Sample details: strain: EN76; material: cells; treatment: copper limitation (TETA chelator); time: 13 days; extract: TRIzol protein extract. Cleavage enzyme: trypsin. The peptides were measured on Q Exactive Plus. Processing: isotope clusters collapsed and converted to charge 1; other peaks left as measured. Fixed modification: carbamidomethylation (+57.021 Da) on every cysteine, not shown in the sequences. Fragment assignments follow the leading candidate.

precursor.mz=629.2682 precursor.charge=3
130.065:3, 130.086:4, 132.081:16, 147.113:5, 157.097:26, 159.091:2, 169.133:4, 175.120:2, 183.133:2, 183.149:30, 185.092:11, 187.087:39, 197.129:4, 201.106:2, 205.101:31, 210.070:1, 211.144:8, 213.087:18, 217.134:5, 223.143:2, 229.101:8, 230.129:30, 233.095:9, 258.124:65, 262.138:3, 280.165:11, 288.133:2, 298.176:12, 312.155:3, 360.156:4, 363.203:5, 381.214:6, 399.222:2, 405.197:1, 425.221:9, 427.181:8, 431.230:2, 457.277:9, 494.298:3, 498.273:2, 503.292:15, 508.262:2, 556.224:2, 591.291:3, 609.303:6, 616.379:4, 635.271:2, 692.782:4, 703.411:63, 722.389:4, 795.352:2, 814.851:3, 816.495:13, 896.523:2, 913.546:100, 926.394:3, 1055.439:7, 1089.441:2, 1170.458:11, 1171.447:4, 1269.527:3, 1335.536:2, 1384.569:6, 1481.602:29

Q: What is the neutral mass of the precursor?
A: Applying (m/z − 1.00728) × 3 yields 1884.783 Da.

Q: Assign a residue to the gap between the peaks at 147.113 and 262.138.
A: They sit 115.025 apart, and that matches aspartate (D) (residue mass 115.027).

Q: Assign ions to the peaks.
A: 130.086: y1-NH3 | 147.113: y1 | 159.091: imm W | 230.129: a2 | 258.124: b2 | 262.138: y2 | 312.155: internal-PDV | 360.156: internal-FPD | 405.197: b3 | 427.181: internal-PDVD | 556.224: internal-PDVDE | 635.271: y10++ | 692.782: y11++ | 795.352: y6 | 814.851: y13++ | 926.394: y7 | 1055.439: y8 | 1170.458: y9 | 1269.527: y10 | 1384.569: y11 | 1481.602: y12

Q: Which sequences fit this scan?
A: AWFPDVDEMMRDMDK
Certainty: 99%
Could also be: none close